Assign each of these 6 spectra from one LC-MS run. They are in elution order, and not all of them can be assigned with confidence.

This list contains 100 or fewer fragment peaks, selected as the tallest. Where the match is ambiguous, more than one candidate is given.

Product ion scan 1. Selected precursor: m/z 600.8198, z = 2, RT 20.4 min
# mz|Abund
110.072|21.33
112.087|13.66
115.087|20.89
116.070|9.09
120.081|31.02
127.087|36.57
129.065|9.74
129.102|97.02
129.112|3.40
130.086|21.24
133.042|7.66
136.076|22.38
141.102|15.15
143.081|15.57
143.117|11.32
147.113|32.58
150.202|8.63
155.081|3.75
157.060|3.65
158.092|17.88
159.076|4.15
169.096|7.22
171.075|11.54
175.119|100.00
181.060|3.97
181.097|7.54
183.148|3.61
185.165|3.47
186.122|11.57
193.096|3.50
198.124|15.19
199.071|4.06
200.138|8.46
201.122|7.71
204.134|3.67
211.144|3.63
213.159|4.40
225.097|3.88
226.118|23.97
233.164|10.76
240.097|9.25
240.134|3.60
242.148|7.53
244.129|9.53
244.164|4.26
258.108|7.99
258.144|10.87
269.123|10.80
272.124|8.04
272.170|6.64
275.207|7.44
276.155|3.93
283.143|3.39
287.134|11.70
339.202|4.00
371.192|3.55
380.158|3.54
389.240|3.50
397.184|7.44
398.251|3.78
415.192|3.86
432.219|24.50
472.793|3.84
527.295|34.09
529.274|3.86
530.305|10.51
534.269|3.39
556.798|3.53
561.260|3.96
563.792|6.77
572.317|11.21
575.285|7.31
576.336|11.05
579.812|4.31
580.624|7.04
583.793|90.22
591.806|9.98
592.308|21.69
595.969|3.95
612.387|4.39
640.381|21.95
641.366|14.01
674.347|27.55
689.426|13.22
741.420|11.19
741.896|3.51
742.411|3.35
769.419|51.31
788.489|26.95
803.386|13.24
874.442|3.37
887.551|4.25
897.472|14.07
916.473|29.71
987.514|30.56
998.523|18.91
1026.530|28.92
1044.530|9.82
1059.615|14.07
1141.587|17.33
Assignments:
- 175.119: y1 +R
- 432.219: y3 +QE
- 561.260: y4 +E
- 674.347: y5 +L
- 803.386: y6 +E
- 916.473: y7 +L
- 987.514: y8 +A
- 398.251: b3 +[+57.0215]-RAL
- 527.295: b4 +E
- 640.381: b5 +L
- 769.419: b6 +E
- 897.472: b7 +Q
- 1026.530: b8 +E
- 158.092: y1-NH3
- 287.134: y2-NH3
- 415.192: y3-NH3
- 741.420: a6
- 998.523: a8
- 591.806: parent-H2O 2+
- 592.308: parent-NH3 2+
- 371.192: int(LEQ)
- 112.087: immonium R-NH3
Putative peptide: [+57.0215]-RALELEQER
P(correct): 65%
Precursor neutral mass: 1199.625 Da

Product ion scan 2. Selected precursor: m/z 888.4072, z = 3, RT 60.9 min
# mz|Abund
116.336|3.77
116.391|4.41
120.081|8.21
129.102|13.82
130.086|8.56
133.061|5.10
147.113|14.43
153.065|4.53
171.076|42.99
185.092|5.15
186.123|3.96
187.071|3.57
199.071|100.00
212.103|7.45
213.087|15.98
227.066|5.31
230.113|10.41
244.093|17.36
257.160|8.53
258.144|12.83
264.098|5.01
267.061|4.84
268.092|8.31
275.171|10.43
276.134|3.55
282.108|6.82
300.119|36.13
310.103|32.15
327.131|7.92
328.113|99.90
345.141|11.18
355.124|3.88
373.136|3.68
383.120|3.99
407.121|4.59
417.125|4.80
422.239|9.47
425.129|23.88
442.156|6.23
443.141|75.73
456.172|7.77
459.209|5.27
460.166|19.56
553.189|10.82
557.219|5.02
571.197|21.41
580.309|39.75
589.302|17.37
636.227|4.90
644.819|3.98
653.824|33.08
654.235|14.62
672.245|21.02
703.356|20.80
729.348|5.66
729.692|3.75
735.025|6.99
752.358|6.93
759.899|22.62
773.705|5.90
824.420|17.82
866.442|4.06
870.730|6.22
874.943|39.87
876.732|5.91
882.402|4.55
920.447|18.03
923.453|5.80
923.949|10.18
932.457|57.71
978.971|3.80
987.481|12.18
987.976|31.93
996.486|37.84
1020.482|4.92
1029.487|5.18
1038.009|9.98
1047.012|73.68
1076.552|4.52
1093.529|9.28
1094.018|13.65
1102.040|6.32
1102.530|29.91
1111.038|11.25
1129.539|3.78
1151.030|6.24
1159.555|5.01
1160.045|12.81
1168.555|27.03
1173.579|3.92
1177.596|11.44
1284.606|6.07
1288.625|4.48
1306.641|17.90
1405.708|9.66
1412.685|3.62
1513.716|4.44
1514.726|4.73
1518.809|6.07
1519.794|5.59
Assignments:
- 147.113: y1 +K
- 275.171: y2 +Q
- 422.239: y3 +F
- 580.309: y5 +GT
- 752.358: y7 +GD
- 920.447: y9 +PA
- 1076.552: y10 +R
- 1177.596: y11 +T
- 589.302: y11 2+
- 1306.641: y12 +E
- 653.824: y12 2+
- 1405.708: y13 +V
- 703.356: y13 2+
- 759.899: y14 2+ +L
- 824.420: y15 2+ +E
- 874.943: y16 2+ +T
- 932.457: y17 2+ +D
- 996.486: y18 2+ +Q
- 1047.012: y19 2+ +T
- 1111.038: y20 2+ +Q
- 1168.555: y21 2+ +D
- 199.071: b2 +[+26.0157]-DG
- 328.113: b3 +E
- 443.141: b4 +D
- 571.197: b5 +Q
- 672.245: b6 +T
- 129.102: y1-H2O
- 130.086: y1-NH3
- 257.160: y2-H2O
- 258.144: y2-NH3
- 1288.625: y12-H2O
- 644.819: y12-H2O 2+
- 923.453: y17-H2O 2+
- 923.949: y17-NH3 2+
- 987.481: y18-H2O 2+
- 987.976: y18-NH3 2+
- 1038.009: y19-H2O 2+
- 1102.040: y20-H2O 2+
- 1102.530: y20-NH3 2+
- 1159.555: y21-H2O 2+
- 1160.045: y21-NH3 2+
- 310.103: b3-H2O
- 425.129: b4-H2O
- 553.189: b5-H2O
- 654.235: b6-H2O
- 171.076: a2
- 300.119: a3
- 882.402: parent-H2O 3+
- 187.071: int(GE)
- 212.103: int(QT-H2O)
- 230.113: int(QT)
- 244.093: int(DQ)
- 276.134: int(FQ)
- 327.131: int(DQT-H2O)
- 345.141: int(DQT)
- 355.124: int(EDQ-H2O)
- 373.136: int(EDQ)
- 459.209: int(DTEL)
- 120.081: immonium F
Putative peptide: [+26.0157]-DGEDQTQDTELVETRPAGDGTFQK
P(correct): 85%
PTMs: an acetaldehyde adduct on the N-terminus | Precursor neutral mass: 2662.200 Da

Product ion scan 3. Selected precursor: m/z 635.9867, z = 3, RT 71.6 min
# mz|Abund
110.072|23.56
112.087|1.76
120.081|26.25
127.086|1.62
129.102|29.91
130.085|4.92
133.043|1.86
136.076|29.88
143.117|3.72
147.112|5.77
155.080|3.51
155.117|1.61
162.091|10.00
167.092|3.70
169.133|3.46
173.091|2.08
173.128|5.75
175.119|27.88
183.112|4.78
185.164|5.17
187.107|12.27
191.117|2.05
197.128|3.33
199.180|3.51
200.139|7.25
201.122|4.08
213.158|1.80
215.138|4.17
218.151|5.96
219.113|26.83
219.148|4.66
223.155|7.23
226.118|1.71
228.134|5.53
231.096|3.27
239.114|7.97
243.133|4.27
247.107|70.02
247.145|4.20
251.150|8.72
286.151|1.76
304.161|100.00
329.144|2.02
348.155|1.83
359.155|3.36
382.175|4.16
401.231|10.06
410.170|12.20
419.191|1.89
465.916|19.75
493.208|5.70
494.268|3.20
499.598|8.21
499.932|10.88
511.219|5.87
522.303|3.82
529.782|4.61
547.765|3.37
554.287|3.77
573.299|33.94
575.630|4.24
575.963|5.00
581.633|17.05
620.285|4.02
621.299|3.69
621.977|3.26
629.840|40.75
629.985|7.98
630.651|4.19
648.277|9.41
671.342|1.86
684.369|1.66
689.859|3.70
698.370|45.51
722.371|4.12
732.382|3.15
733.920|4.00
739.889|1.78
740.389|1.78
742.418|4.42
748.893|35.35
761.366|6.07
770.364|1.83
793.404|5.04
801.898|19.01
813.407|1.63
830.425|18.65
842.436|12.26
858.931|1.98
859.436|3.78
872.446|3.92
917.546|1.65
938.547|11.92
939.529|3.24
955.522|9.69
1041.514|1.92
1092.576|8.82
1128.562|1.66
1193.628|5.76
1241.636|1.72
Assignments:
- 175.119: y1 +R
- 304.161: y2 +E
- 419.191: y3 +D
- 401.231: y6 2+ +LLR
- 494.268: y8 2+ +GE
- 529.782: y9 2+ +A
- 573.299: y10 2+ +S
- 629.840: y11 2+ +L
- 698.370: y12 2+ +H
- 748.893: y13 2+ +T
- 499.598: y13 3+
- 830.425: y14 2+ +Y
- 858.931: y15 2+ +G
- 247.107: b2 +[+26.0157]-YG
- 410.170: b3 +Y
- 511.219: b4 +T
- 648.277: b5 +H
- 761.366: b6 +L
- 801.898: b14 2+
- 286.151: y2-H2O
- 671.342: y5-NH3
- 1128.562: y10-NH3
- 689.859: y12-NH3 2+
- 739.889: y13-H2O 2+
- 493.208: b4-H2O
- 162.091: a1
- 219.113: a2
- 382.175: a3
- 620.285: a5
- 629.985: parent-H2O 3+
- 173.128: int(LS-CO)
- 183.112: int(LS-H2O)
- 201.122: int(LS)
- 215.138: int(EL-CO)
- 223.155: int(HL-CO)
- 239.114: int(TH)
- 243.133: int(EL)
- 251.150: int(HL)
- 110.072: immonium H
- 112.087: immonium R-NH3
- 136.076: immonium Y
- 499.932: y13 3+ M+1
- 740.389: y13-H2O 2+ M+1
- 859.436: y15 2+ M+1
Putative peptide: [+26.0157]-YGYTHLSAGELLRDER
P(correct): 90%
PTMs: an acetaldehyde adduct on the N-terminus | Precursor neutral mass: 1904.938 Da

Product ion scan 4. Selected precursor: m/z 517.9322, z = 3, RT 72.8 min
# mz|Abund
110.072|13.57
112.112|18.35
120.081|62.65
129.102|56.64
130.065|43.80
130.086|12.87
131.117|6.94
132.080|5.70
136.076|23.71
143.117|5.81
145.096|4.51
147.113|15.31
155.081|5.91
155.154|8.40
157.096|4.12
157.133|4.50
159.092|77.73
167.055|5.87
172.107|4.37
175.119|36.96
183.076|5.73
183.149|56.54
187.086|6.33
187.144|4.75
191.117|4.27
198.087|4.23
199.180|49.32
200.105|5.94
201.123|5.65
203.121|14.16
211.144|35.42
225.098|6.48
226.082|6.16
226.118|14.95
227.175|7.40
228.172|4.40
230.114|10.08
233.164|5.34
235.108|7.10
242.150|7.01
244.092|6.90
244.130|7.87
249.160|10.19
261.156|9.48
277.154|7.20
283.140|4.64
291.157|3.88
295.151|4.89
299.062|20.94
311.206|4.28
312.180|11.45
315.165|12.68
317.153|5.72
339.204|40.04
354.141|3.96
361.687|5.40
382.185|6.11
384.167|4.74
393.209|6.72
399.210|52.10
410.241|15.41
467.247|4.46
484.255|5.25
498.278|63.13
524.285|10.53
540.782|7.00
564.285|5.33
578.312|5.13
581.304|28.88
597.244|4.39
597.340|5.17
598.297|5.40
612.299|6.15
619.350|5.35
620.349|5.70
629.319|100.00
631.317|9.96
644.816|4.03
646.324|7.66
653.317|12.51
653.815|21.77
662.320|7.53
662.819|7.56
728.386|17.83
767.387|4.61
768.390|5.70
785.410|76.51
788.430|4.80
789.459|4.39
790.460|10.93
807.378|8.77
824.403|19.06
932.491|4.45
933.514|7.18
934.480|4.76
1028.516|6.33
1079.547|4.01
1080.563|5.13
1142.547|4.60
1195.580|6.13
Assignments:
- 175.119: y1 +R
- 312.180: y2 +H
- 399.210: y3 +S
- 200.105: y3 2+
- 498.278: y4 +V
- 629.319: y5 +M
- 315.165: y5 2+
- 728.386: y6 +V
- 785.410: y7 +G
- 393.209: y7 2+
- 1028.516: y9 +GW
- 1142.547: y10 +N
- 211.144: b2 +[+26.0157]-LA
- 339.204: b3 +Q
- 410.241: b4 +A
- 524.285: b5 +N
- 581.304: b6 +G
- 767.387: b7 +W
- 824.403: b8 +G
- 295.151: y2-NH3
- 382.185: y3-NH3
- 612.299: y5-NH3
- 768.390: y7-NH3
- 1195.580: y11-H2O
- 598.297: y11-H2O 2+
- 662.320: y12-H2O 2+
- 662.819: y12-NH3 2+
- 564.285: b6-NH3
- 807.378: b8-NH3
- 112.112: a1
- 183.149: a2
- 311.206: a3
- 129.102: int(GV-CO)
- 157.096: int(GV)
- 225.098: int(SH)
- 110.072: immonium H
- 159.092: immonium W
Putative peptide: [+26.0157]-LAQANGWGVMVSHR
P(correct): 90%
PTMs: an acetaldehyde adduct on the N-terminus | Precursor neutral mass: 1550.775 Da

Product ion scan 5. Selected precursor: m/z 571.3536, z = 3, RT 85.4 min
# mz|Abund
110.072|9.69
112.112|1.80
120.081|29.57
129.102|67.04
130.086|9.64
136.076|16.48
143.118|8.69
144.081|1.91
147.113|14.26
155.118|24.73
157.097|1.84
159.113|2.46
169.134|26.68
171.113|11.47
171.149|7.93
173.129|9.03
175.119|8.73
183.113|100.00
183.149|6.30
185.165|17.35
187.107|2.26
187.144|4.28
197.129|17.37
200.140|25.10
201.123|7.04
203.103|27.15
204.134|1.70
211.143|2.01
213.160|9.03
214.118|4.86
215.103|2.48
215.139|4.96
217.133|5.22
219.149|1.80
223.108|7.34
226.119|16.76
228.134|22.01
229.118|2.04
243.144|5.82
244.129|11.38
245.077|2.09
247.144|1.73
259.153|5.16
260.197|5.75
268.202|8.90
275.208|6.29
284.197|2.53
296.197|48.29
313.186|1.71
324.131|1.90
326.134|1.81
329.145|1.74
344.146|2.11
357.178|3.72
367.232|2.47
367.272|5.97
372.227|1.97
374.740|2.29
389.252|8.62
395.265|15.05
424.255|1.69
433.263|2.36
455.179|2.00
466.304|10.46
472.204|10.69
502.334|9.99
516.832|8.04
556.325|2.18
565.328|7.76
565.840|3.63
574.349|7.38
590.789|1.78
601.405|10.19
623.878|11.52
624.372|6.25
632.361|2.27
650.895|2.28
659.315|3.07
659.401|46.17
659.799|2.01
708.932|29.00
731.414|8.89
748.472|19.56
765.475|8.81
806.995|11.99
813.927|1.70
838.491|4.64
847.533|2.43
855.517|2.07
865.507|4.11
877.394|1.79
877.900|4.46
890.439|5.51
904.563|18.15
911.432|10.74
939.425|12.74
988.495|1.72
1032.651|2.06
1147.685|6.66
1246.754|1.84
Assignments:
- 147.113: y1 +K
- 275.208: y2 +K
- 389.252: y3 +N
- 502.334: y4 +L
- 601.405: y5 +V
- 748.472: y6 +F
- 374.740: y6 2+
- 847.533: y7 +V
- 904.563: y8 +G
- 1032.651: y9 +K
- 516.832: y9 2+
- 1147.685: y10 +D
- 574.349: y10 2+
- 1246.754: y11 +V
- 623.878: y11 2+
- 659.401: y12 2+ +A
- 708.932: y13 2+ +V
- 765.475: y14 2+ +L
- 183.113: b2 +[+26.0157]-VG
- 296.197: b3 +L
- 395.265: b4 +V
- 466.304: b5 +A
- 865.507: b9
- 433.263: b9 2+
- 556.325: b11 2+ +VF
- 129.102: y1-H2O
- 130.086: y1-NH3
- 372.227: y3-NH3
- 424.255: b9-H2O 2+
- 155.118: a2
- 268.202: a3
- 367.272: a4
- 143.118: int(GL-CO)
- 157.097: int(GV)
- 171.113: int(GL)
- 185.165: int(LV-CO)
- 187.107: int(VD-CO)
- 200.140: int(LN-CO)
- 213.160: int(LV)
- 215.103: int(VD)
- 219.149: int(VF-CO)
- 228.134: int(LN)
- 243.144: int(NK)
- 244.129: int(DK)
- 247.144: int(VF)
- 284.197: int(LVA)
- 120.081: immonium F
Putative peptide: [+26.0157]-VGLVAVDKGVFVLNKK
P(correct): 75%
Precursor neutral mass: 1711.039 Da

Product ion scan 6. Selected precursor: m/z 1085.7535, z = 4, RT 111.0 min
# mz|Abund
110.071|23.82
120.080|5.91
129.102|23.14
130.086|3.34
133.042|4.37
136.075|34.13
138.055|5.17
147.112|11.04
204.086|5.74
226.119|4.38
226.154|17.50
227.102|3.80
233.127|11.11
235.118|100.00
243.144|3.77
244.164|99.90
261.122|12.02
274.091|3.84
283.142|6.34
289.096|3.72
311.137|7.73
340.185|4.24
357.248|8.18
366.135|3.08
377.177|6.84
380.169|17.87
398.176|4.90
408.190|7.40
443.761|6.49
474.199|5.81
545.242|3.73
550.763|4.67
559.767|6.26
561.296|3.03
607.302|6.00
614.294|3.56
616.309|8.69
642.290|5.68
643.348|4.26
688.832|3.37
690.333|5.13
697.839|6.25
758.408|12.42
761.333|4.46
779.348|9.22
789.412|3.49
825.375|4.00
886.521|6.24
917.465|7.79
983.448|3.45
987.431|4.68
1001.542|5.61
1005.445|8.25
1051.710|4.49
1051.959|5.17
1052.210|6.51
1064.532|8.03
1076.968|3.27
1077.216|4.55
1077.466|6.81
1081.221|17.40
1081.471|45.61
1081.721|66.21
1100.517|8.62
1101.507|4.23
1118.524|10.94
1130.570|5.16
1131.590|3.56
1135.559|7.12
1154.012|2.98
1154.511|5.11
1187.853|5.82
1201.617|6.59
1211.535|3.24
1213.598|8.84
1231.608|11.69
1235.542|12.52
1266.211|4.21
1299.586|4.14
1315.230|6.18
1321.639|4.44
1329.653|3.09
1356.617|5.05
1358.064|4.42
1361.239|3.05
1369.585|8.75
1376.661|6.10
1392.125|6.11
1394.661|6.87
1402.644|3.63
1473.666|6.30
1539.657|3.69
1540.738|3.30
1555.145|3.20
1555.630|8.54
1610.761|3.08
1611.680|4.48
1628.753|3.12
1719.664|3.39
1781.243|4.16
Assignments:
- 147.112: y1 +K
- 244.164: y2 +P
- 357.248: y3 +L
- 886.521: y8
- 443.761: y8 2+
- 1001.542: y9 +D
- 1130.570: y10 +E
- 1201.617: y11 +A
- 825.375: y14 2+ +C[+57.0215]C[+57.0215]Q
- 1154.012: y20 2+
- 1235.542: y21 2+ +Y
- 1299.586: y22 2+ +K
- 1356.617: y23 2+ +N
- 1392.125: y24 2+ +A
- 1473.666: y25 2+ +Y
- 235.118: b2 +HP
- 398.176: b3 +Y
- 545.242: b4 +F
- 779.348: b6 +YA
- 1005.445: b8 +PE
- 1118.524: b9 +L
- 559.767: b9 2+
- 1231.608: b10 +L
- 616.309: b10 2+
- 1394.661: b11 +Y
- 697.839: b11 2+
- 1628.753: b13 +YA
- 129.102: y1-H2O
- 130.086: y1-NH3
- 226.154: y2-H2O
- 380.169: b3-H2O
- 761.333: b6-H2O
- 987.431: b8-H2O
- 1100.517: b9-H2O
- 550.763: b9-H2O 2+
- 1213.598: b10-H2O
- 607.302: b10-H2O 2+
- 1376.661: b11-H2O
- 688.832: b11-H2O 2+
- 1610.761: b13-H2O
- 227.102: int(PE)
- 233.127: int(PY-CO)
- 243.144: int(NK)
- 261.122: int(PY)
- 283.142: int(YF-CO)
- 289.096: int(C[+57.0215]Q)
- 311.137: int(YF)
- 340.185: int(PEL)
- 408.190: int(PYF)
- 474.199: int(YFY)
- 642.290: int(PYFYA)
- 110.071: immonium H
- 120.080: immonium F
- 133.042: immonium C(cam)
- 136.075: immonium Y
- 1154.511: y20 2+ M+1
Putative peptide: HPYFYAPELLYYANKYN[-17.0265]GVFQEC[+57.0215]C[+57.0215]QAEDKGAC[+57.0215]LLPK
P(correct): 45%
Alternatives: HPYFYAPELLYYANKYNGVFQ[-17.0265]EC[+57.0215]C[+57.0215]QAEDKGAC[+57.0215]LLPK (20%)
These differ only in where the modification sits.
Precursor neutral mass: 4338.985 Da

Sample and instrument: The sample was obtained from Homo sapiens. Conditions of this sample: strain: LN308 glioblastoma cell line; material: conditioned medium (secretome); medium: serum-free DMEM; extract: ethanol-precipitated proteins, tryptic digest. Digestion: trypsin. MS instrument: Q Exactive | fragmentation: HCD.